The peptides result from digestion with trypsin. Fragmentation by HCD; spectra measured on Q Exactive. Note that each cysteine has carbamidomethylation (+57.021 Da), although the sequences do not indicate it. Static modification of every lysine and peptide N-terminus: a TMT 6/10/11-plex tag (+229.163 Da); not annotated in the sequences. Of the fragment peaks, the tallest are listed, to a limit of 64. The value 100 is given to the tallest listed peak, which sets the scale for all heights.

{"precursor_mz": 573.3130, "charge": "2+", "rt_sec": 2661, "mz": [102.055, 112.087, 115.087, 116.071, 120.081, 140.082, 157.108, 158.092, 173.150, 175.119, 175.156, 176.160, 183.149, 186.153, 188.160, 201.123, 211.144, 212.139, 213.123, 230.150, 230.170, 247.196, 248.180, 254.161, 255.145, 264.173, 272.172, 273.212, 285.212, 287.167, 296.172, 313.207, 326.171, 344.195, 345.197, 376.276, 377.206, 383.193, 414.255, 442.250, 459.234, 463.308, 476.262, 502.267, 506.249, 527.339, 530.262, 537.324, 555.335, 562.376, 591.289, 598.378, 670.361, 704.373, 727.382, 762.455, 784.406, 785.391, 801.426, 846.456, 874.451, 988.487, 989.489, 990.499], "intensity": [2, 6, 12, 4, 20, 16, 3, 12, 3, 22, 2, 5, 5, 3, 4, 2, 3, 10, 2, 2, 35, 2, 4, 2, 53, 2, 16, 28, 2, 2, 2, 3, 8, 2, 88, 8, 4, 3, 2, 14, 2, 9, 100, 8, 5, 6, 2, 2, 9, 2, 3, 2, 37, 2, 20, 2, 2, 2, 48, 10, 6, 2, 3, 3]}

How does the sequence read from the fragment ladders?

The precursor ion at m/z 573.3130 carries charge 2+, so its neutral mass is 1144.611 Da.

y series, read from the C-terminus, starting from water plus a proton (19.018):
y1 175.119: +156.101 = R
y2 272.172: +97.053 = P
y4 476.262: +204.090 = a gap that could be F + G
y5 591.289: +115.027 = D
y6 704.373: +113.084 = L/I
y7 801.426: +97.053 = P
Delta (MH+ - last y): 344.19 = D with the terminal +229.16

b series, read from the N-terminus, starting from a proton (1.007):
b1 345.197: +344.190 = D with the terminal +229.16
b2 442.250: +97.053 = P
b3 555.335: +113.085 = L/I
b4 670.361: +115.026 = D
b5 727.382: +57.021 = G
b6 874.451: +147.069 = F
The last b ion falls 253.16 short of MH+ minus water, which corresponds to a gap that could be P + R

Match: DPLDGFPR, calculated mass 1144.608 Da. The steps do not tell L from I, so the letters chosen there are not shown by the ladders.

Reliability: very strong, 99%
Peak annotations:
| m/z | ion |
|---|---|
| 112.087 | Imm-R-NH3 |
| 120.081 | Imm-F |
| 157.108 | y1-H2O |
| 158.092 | y1-NH3 |
| 175.119 | y1 |
| 183.149 | internal PL-CO |
| 211.144 | internal PL |
| 230.170 | whole tag |
| 254.161 | y2-H2O |
| 255.145 | y2-NH3 |
| 272.172 | y2 |
| 326.171 | internal PLD |
| 345.197 | b1 |
| 383.193 | internal PLDG |
| 414.255 | a2 |
| 442.250 | b2 |
| 459.234 | y4-NH3 |
| 476.262 | y4 |
| 527.339 | a3 |
| 530.262 | internal PLDGF |
| 537.324 | b3-H2O |
| 555.335 | b3 |
| 591.289 | y5 |
| 670.361 | b4 |
| 704.373 | y6 |
| 727.382 | b5 |
| 784.406 | y7-NH3 |
| 801.426 | y7 |
| 846.456 | a6 |
| 874.451 | b6 |